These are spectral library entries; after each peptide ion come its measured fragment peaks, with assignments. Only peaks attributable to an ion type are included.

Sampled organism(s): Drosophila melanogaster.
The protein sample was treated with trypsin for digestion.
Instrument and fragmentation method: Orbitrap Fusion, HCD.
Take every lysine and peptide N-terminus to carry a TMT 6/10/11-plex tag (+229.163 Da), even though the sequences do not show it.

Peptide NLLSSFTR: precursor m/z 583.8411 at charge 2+
#1 120.0810|52 "Imm-F"
#2 158.0927|25 "y1-NH3"
#3 175.1193|100 "y1"
#4 230.1705|94 "tag ion"
#5 249.1237|8 "int. FT"
#6 259.1404|41 "y2-NH3"
#7 276.1669|11 "y2"
#8 316.2185|18 "a1"
#9 344.2135|72 "b1"
#10 406.2089|13 "y3-NH3"
#11 423.2356|7 "y3"
#12 429.3028|27 "a2"
#13 457.2979|77 "b2"
#14 510.2679|11 "y4"
#15 542.3875|8 "a3"
#16 570.3823|60 "b3"
#17 574.8362|34 "precursor-H2O++"
#18 575.3295|28 "precursor-NH3++"
#19 580.2733|7 "y5-NH3"
#20 597.3000|30 "y5"
#21 639.4041|20 "b4-H2O"
#22 657.4146|53 "b4"
#23 710.3848|38 "y6"
#24 716.4519|14 "a5"
#25 726.4362|47 "b5-H2O"
#26 744.4469|77 "b5"
#27 823.4692|36 "y7"
#28 863.5210|20 "a6"
#29 873.5052|16 "b6-H2O"
#30 891.5159|26 "b6"
How sure: confident, 99%

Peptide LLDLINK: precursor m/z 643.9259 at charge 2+
#1 230.1702|100 "tag ion"
#2 315.2592|22 "a1"
#3 343.2541|43 "b1"
#4 376.2755|39 "y1"
#5 428.3432|4 "a2"
#6 456.3382|21 "b2"
#7 473.2920|6 "y2-NH3"
#8 490.3188|42 "y2"
#9 571.3653|82 "b3"
#10 603.4028|21 "y3"
#11 634.9216|4 "precursor-H2O++"
#12 635.4130|6 "precursor-NH3++"
#13 656.4544|3 "a4"
#14 684.4494|33 "b4"
#15 716.4869|41 "y4"
#16 769.5388|3 "a5"
#17 797.5337|21 "b5"
#18 831.5143|24 "y5"
#19 911.5765|9 "b6"
#20 944.5980|27 "y6"
How sure: confident, 99%

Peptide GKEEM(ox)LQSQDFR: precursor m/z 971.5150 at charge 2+
#1 175.1190|11 "y1"
#2 230.1701|29 "tag ion"
#3 287.1914|8 "b1"
#4 305.1603|4 "y2-NH3"
#5 322.1870|63 "y2"
#6 616.4540|3 "a2"
#7 644.4497|5 "b2"
#8 652.3045|4 "y5"
#9 745.4968|4 "a3"
#10 773.4915|7 "b3"
#11 874.5383|8 "a4"
#12 893.4475|4 "y7"
#13 902.5352|8 "b4"
#14 939.5094|100 "precursor-CH4SO++"
#15 976.4843|5 "y8-CH4SO"
#16 985.5715|3 "b5-CH4SO"
#17 1098.6543|3 "b6-CH4SO"
#18 1105.5277|4 "y9-CH4SO"
#19 1226.7111|3 "b7-CH4SO"
#20 1556.8306|16 "b10-CH4SO"
How sure: fairly confident, 90%

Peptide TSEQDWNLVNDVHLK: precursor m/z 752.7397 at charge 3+
#1 159.0920|42 "Imm-W"
#2 200.1396|3 "int. NL-CO"
#3 223.1556|6 "int. HL-CO"
#4 228.1345|3 "int. NL"
#5 230.0774|6 "int. ND"
#6 230.1704|32 "tag ion"
#7 237.1348|5 "int. VH"
#8 244.0930|3 "int. QD"
#9 251.1505|6 "int. HL"
#10 274.1189|4 "int. DW-CO"
#11 301.1298|6 "int. WN"
#12 302.1137|4 "int. DW"
#13 313.7133|24 "y3++"
#14 329.1459|7 "int. VND"
#15 331.2182|7 "b1"
#16 352.1620|3 "int. DVH"
#17 363.2475|3 "y4++"
#18 376.2760|67 "y1"
#19 416.1569|3 "int. DWN"
#20 418.2504|7 "b2"
#21 466.2051|5 "int. NDVH"
#22 489.3603|73 "y2"
#23 519.2983|4 "a3"
#24 547.2933|20 "b3"
#25 626.4197|49 "y3"
#26 647.3573|4 "a4"
#27 675.3522|20 "b4"
#28 725.4885|17 "y4"
#29 772.3690|4 "b5-H2O"
#30 773.3490|4 "b5-NH3"
#31 790.3795|100 "b5"
#32 840.5157|8 "y5"
#33 937.5319|3 "y6-NH3"
#34 948.4648|4 "a6"
#35 954.5589|21 "y6"
#36 976.4592|18 "b6"
#37 1053.6276|8 "y7"
#38 1062.5074|6 "a7"
#39 1090.5020|40 "b7"
#40 1175.5919|3 "a8"
#41 1176.5946|3 "a8 13C"
#42 1203.5863|10 "b8"
#43 1204.5894|10 "b8 13C"
#44 1302.6559|3 "b9"
#45 1303.6586|3 "b9 13C"
#46 1531.7258|3 "b11"
#47 1532.7283|5 "b11 13C"
How sure: confident, 99%